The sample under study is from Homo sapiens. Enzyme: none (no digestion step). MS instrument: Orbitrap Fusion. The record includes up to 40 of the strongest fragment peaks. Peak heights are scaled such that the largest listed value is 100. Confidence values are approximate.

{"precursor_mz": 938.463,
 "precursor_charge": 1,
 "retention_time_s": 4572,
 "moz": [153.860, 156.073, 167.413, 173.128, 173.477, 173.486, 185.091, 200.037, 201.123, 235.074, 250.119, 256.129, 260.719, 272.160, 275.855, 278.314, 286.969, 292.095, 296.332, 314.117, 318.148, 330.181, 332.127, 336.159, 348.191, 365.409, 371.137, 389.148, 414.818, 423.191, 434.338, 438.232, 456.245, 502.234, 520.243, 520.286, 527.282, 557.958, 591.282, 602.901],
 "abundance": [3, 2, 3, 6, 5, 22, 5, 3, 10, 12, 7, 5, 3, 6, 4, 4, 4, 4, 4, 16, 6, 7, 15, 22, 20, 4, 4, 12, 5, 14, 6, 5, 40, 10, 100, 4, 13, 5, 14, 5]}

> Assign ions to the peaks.
y3 (336.159) | y4 (423.191) | y5 (520.243) | y6 (591.282) | b2 (201.123) | b3 (348.191) | y3-CH4SO (272.160) | y3-H2O (318.148) | y5-CH4SO (456.245) | y5-H2O (502.234) | y6-CH4SO (527.282) | a2 (173.128) | int. PS (185.091) | int. SM[Oxidation] (235.074) | int. APS (256.129) | int. SM[Oxidation]G (292.095) | int. PSM[Oxidation]-H2O (314.117) | int. PSM[Oxidation] (332.127) | int. PSM[Oxidation]G (389.148)

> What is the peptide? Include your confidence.
SLFAPSM[Oxidation]GL (0.99)